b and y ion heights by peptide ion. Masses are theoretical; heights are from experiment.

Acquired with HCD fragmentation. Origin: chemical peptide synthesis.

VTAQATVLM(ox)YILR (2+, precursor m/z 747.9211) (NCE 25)
175.119 18 y1
201.123 28 b2
272.160 6 b3
288.203 32 y2
400.219 24 b4
401.287 10 y3
462.273 1 y7++
471.256 31 b5
512.797 1 y8++
548.315 3 y9++
564.350 19 y4
572.304 11 b6
612.344 18 y10++
647.863 30 y11++
671.372 11 b7
698.387 7 y12++
711.386 32 y5
784.456 4 b8
824.470 90 y6
923.538 43 y7
931.492 5 b9
1024.586 100 y8
1094.555 4 b10
1095.623 81 y9
1207.639 6 b11
1223.682 17 y10
1294.719 18 y11
1320.723 2 b12
1395.766 2 y12

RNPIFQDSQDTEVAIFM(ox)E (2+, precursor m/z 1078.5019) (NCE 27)
271.151 10 b2
295.096 46 y2
442.164 100 y3
481.288 14 b4
555.248 16 y4
626.285 18 y5
628.357 9 b5
651.807 3 b11++
716.329 13 b12++
725.354 6 y6
756.415 10 b6
765.863 21 b13++
801.381 46 b14++
857.923 17 b15++
871.442 10 b7
931.458 10 b16++
955.444 2 y8
958.474 3 b8
1004.975 3 b17++
1086.533 7 b9
1201.560 8 b10
1302.607 3 b11
1431.650 7 b12
1530.718 19 b13
1601.755 17 b14
1714.839 22 b15

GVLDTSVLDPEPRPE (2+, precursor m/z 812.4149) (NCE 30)
157.097 6 b2
245.113 2 y2
270.181 3 b3
401.214 1 y3
420.198 1 y7++
486.256 3 b5
498.267 35 y4
573.288 3 b6
627.310 1 y5
672.356 2 b7
724.362 100 y6
785.440 1 b8
839.389 12 y7
900.467 1 b9
952.473 17 y8
1051.542 7 y9
1126.563 1 b11
1138.574 10 y10
1239.622 6 y11
1354.649 6 y12
1379.717 1 b13
1467.733 1 y13

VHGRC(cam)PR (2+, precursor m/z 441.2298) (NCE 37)
175.119 79 y1
237.135 72 b2
272.172 20 y2
391.696 100 y6++
645.325 19 y5

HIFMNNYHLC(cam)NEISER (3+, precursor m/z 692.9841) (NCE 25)
175.119 2 y1
251.150 30 b2
391.194 1 y3
398.219 2 b3
529.237 14 b8++
579.272 5 y9++
585.779 9 b9++
660.804 2 y10++
665.795 2 b10++
747.363 2 y6
757.345 2 b6
774.847 4 y12++
787.337 2 b12++
840.367 11 y13++
907.394 13 y7
913.901 100 y14++
920.408 7 b7
970.443 21 y15++
1020.478 11 y8
1157.537 4 y9